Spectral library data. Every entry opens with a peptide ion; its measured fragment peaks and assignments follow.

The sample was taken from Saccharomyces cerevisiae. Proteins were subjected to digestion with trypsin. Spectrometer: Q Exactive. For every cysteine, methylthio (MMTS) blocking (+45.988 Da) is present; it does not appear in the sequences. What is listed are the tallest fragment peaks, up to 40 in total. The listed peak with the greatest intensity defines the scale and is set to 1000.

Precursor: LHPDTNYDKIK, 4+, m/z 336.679
120.081 <1000> | 453.208 <963>
136.075 <947> immonium Y | 129.102 <749> y1-H2O
110.071 <669> immonium H | 251.149 <621> b2
191.117 <617> | 175.119 <482>
169.086 <416> | 485.249 <413>
101.060 <385> | 147.112 <368> y1
159.076 <344> | 130.086 <343> y1-NH3
234.123 <208> | 600.272 <206>
260.196 <201> y2 | 166.061 <186>
278.186 <160> | 503.320 <158> y4
123.081 <150> | 223.155 <140> a2
109.065 <138> | 213.086 <137>
185.164 <134> | 191.066 <134>
666.378 <133> y5 | 244.128 <132>
357.212 <119> internal DKI | 235.119 <117>
139.075 <114> | 244.164 <102>
388.291 <102> y3 | 187.071 <101>
125.060 <97> | 218.149 <96>
111.044 <94> | 226.117 <92>
115.087 <90> | 463.228 <84> b4
Confidence in the match: high